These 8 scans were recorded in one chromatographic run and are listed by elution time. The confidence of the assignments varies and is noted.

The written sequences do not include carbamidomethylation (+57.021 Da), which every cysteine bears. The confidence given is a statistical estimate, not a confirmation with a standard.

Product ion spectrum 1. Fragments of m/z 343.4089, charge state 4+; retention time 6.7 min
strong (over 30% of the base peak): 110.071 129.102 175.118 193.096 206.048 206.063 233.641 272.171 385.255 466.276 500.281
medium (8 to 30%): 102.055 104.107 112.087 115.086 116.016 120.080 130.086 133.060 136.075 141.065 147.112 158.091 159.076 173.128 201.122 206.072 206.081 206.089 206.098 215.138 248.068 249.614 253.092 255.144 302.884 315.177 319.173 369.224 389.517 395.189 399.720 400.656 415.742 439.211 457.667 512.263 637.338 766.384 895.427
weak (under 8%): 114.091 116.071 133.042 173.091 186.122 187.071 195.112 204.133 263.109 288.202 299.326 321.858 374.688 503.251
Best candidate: ADCKEEHDIPR with an M+1 precursor, near certain
Elemental formula: C55H88N18O21S | Matched intensity: 40% | Cleavages seen: 9 of 10 | Order not shown by the fragments: A1-D2
Identified fragments:
| m/z | ion |
|---|---|
| 102.055 | imm E |
| 110.071 | imm H |
| 112.087 | imm R-17 |
| 133.042 | imm C(cam) |
| 158.091 | y1-17 |
| 159.076 | a2 |
| 175.118 | y1 |
| 187.071 | b2 |
| 255.144 | y2-17 |
| 272.171 | y2 |
| 319.173 | y5^2 |
| 374.688 | y6-18^2 |
| 385.255 | y3 |
| 395.189 | y9^3 |
| 439.211 | y7-18^2 |
| 500.281 | y4 |
| 512.263 | y8^2 |
| 637.338 | y5 |
| 766.384 | y6 |
| 895.427 | y7 |

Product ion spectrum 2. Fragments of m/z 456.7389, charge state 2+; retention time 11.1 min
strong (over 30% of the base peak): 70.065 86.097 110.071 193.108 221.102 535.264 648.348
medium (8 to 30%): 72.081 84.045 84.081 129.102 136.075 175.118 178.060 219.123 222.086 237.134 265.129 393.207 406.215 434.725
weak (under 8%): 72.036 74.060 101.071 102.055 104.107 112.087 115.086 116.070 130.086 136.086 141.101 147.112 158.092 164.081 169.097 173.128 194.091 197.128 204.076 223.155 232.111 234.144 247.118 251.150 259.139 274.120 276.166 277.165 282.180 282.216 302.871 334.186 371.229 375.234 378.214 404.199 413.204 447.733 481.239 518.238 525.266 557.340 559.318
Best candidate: [Delta:H(2)C(2)]-THICVTR, very likely
Matched intensity: 49% | Cleavages seen: 6 of 6 | Order not shown by the fragments: none
Identified fragments:
| m/z | ion |
|---|---|
| 72.081 | imm V |
| 74.060 | imm T |
| 86.097 | imm L/I |
| 110.071 | imm H |
| 112.087 | imm R-17 |
| 158.092 | y1-17 |
| 175.118 | y1 |
| 223.155 | internal-HI-28 |
| 237.134 | a2 |
| 247.118 | b2-18 |
| 251.150 | internal-HI |
| 259.139 | y2-17 |
| 265.129 | b2 |
| 274.120 | internal-IC |
| 276.166 | y2 |
| 375.234 | y3 |
| 378.214 | b3 |
| 393.207 | y6^2 |
| 447.733 | precursor-18^2 |
| 518.238 | y4-17 |
| 535.264 | y4 |
| 648.348 | y5 |

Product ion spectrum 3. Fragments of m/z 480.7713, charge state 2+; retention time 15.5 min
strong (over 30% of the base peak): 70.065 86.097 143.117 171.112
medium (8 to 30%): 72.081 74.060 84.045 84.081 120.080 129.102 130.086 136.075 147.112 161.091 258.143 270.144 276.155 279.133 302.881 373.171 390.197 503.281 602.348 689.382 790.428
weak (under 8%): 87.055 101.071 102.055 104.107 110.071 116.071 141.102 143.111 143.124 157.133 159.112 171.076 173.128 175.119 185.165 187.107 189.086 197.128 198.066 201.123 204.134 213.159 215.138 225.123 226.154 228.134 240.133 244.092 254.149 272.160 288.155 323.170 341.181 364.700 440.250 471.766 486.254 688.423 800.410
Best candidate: GLTSVINQ[Deamidated]K, near certain
Elemental formula: C41H73N11O15 | Matched intensity: 76% | Cleavages seen: 7 of 8 | Order not shown by the fragments: G1-L2
Identified fragments:
| m/z | ion |
|---|---|
| 72.081 | imm V |
| 74.060 | imm T |
| 84.081 | imm K-17 |
| 86.097 | imm L/I |
| 87.055 | imm N |
| 129.102 | y1-18 |
| 130.086 | y1-17 |
| 143.117 | a2 |
| 147.112 | y1 |
| 159.112 | internal-SV-28 |
| 161.091 | internal-TS-28 |
| 171.076 | internal-TS-18 |
| 171.112 | b2 |
| 185.165 | internal-VI-28 |
| 187.107 | internal-SV |
| 189.086 | internal-TS |
| 197.128 | internal-LT-18 |
| 213.159 | internal-VI |
| 215.138 | internal-LT |
| 228.134 | internal-IN |
| 244.092 | internal-NQ[Deamidated] |
| 254.149 | b3-18 |
| 258.143 | y2-18 |
| 270.144 | internal-TSV-18 |
| 272.160 | b3 |
| 276.155 | y2 |
| 288.155 | internal-TSV |
| 341.181 | b4-18 |
| 373.171 | y3-17 |
| 390.197 | y3 |
| 440.250 | b5-18 |
| 471.766 | precursor-18^2 |
| 486.254 | y4-17 |
| 503.281 | y4 |
| 602.348 | y5 |
| 689.382 | y6 |
| 790.428 | y7 |

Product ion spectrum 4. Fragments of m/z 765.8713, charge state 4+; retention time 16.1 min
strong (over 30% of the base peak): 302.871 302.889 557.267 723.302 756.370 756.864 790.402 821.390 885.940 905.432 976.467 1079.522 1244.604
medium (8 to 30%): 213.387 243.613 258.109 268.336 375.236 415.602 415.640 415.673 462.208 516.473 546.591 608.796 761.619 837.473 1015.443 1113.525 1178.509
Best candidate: AQEHQEPAESALKGETGALHAN[Deamidated]TSGSPSVR, toss-up
Identified fragments:
| m/z | ion |
|---|---|
| 258.109 | internal-QE |
| 557.267 | y11^2 |
| 723.302 | b6 |
| 761.619 | precursor-17^4 |
| 790.402 | y8 |
| 821.390 | y17^2 |
| 905.432 | y9 |
| 976.467 | y10 |
| 1113.525 | y11 |
| 1178.509 | b11 |

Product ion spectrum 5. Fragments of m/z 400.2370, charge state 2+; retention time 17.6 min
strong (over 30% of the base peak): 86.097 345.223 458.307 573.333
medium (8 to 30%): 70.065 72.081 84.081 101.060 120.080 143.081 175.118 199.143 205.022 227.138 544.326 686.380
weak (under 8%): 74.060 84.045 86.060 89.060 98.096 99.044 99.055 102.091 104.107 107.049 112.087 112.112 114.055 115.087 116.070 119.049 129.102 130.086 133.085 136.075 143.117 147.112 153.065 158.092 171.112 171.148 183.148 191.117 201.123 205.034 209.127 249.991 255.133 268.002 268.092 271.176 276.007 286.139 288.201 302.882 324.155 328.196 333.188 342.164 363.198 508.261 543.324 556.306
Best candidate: [Acetyl]-ALDLLGR, likely; alternatively [Acetyl]-ALDLGLR, long shot
Two adjacent residues could be the other way round.
Identified fragments (first sequence):
| m/z | ion |
|---|---|
| 86.060 | a1 |
| 86.097 | imm L/I |
| 112.087 | imm R-17 |
| 114.055 | b1 |
| 143.117 | internal-LG-28 |
| 158.092 | y1-17 |
| 171.112 | internal-LG |
| 175.118 | y1 |
| 199.143 | a2 |
| 209.127 | b2-18 |
| 227.138 | b2 |
| 324.155 | b3-18 |
| 328.196 | y3-17 |
| 342.164 | b3 |
| 345.223 | y3 |
| 458.307 | y4 |
| 556.306 | y5-17 |
| 573.333 | y5 |

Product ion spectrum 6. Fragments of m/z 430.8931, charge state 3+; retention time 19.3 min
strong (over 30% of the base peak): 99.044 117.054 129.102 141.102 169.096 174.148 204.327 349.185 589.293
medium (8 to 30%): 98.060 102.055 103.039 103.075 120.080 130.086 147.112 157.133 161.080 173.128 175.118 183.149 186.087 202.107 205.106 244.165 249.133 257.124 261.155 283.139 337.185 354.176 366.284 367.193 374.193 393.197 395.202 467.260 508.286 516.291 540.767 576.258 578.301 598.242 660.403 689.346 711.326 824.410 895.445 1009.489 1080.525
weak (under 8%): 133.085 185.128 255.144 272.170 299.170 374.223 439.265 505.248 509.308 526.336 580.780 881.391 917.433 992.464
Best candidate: LPANALLGEENK + a sodium ion in place of a proton (+21.982 Da) (site open), very likely
Identified fragments:
| m/z | ion |
|---|---|
| 102.055 | imm E |
| 129.102 | y1-18 |
| 130.086 | y1-17 |
| 147.112 | y1 |
| 183.149 | a2 |
| 257.124 | internal-ANA |
| 261.155 | y2 |
| 283.139 | internal-PAN |
| 299.170 | internal-NAL |
| 354.176 | internal-PANA |
| 393.197 | y11^3 |
| 439.265 | a5 |
| 467.260 | b5 |
| 505.248 | y9^2 |
| 540.767 | y10^2 |
| 580.780 | y11-17^2 |
| 589.293 | y11^2 |
| 598.242 | y5 |
| 711.326 | y6 |
| 824.410 | y7 |
| 895.445 | y8 |
| 992.464 | y9-17 |
| 1009.489 | y9 |
| 1080.525 | y10 |

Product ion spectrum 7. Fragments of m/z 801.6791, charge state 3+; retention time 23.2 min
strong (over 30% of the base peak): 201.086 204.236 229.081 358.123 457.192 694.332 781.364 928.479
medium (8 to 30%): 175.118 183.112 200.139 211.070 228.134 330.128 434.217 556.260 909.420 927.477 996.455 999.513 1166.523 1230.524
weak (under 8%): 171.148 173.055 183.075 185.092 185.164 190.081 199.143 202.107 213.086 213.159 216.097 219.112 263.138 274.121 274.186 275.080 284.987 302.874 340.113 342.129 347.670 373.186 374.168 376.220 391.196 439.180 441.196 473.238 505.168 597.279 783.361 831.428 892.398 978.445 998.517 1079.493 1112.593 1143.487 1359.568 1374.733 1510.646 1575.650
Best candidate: [Acetyl]-DAEVVLCGGTESM[Oxidation]SQSPYCVR, very likely
Elemental formula: C97H155N27O38S3 | Matched intensity: 70% | Cleavages seen: 15 of 20 | Order not shown by the fragments: D1-A2, L6-T10
Identified fragments:
| m/z | ion |
|---|---|
| 171.148 | internal-VV-28 |
| 175.118 | y1 |
| 185.092 | internal-SP |
| 185.164 | internal-VL-28 |
| 199.143 | internal-VV |
| 201.086 | a2 |
| 211.070 | b2-18 |
| 213.159 | internal-VL |
| 216.097 | internal-SQ |
| 229.081 | b2 |
| 274.121 | internal-LC |
| 274.186 | y2 |
| 275.080 | internal-CGG |
| 330.128 | a3 |
| 340.113 | b3-18 |
| 347.670 | y5^2 |
| 358.123 | b3 |
| 373.186 | internal-VLC |
| 434.217 | y3 |
| 439.180 | b4-18 |
| 457.192 | b4 |
| 556.260 | b5 |
| 597.279 | y4 |
| 694.332 | y5 |
| 781.364 | y6 |
| 892.398 | y7-17 |
| 909.420 | y7 |
| 978.445 | y8-18 |
| 996.455 | y8 |
| 1079.493 | y9-64 |
| 1143.487 | y9 |
| 1166.523 | y10-64 |
| 1230.524 | y10 |
| 1359.568 | y11 |
| 1510.646 | y14-64 |

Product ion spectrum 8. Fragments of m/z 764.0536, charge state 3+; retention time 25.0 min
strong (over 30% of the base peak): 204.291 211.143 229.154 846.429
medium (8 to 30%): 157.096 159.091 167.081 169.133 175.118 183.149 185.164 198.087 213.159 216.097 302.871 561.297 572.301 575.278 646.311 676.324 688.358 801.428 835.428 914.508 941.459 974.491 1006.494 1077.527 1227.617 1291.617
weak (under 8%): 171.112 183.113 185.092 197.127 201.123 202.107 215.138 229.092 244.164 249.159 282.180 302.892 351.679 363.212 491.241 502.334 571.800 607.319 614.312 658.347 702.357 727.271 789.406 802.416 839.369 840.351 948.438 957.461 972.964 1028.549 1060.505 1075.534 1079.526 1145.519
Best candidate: [Delta:H(2)C(2)]-VAGHPDVVINNAAGNFISPSER, toss-up
Identified fragments:
| m/z | ion |
|---|---|
| 169.133 | a2 |
| 175.118 | y1 |
| 197.127 | b2 |
| 351.679 | b7^2 |
| 571.800 | b11^2 |
| 572.301 | b11^2 13C |
| 575.278 | y5 |
| 607.319 | b12^2 |
| 688.358 | y6 |
| 702.357 | b7 |
| 801.428 | b8 |
| 835.428 | y7 |
| 914.508 | b9 |
| 1006.494 | y9 |
| 1028.549 | b10 |
| 1060.505 | y10-17 |
| 1077.527 | y10 |

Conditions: The material is from Mus musculus. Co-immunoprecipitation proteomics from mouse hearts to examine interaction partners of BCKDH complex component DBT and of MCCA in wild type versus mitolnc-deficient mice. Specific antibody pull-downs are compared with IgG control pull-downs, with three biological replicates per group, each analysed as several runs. The sample: genotype: wild type; treatment: anti-MCCA antibody pull-down. Cleavage enzyme: trypsin. The measurements used Q Exactive as the mass spectrometer and HCD for fragmentation.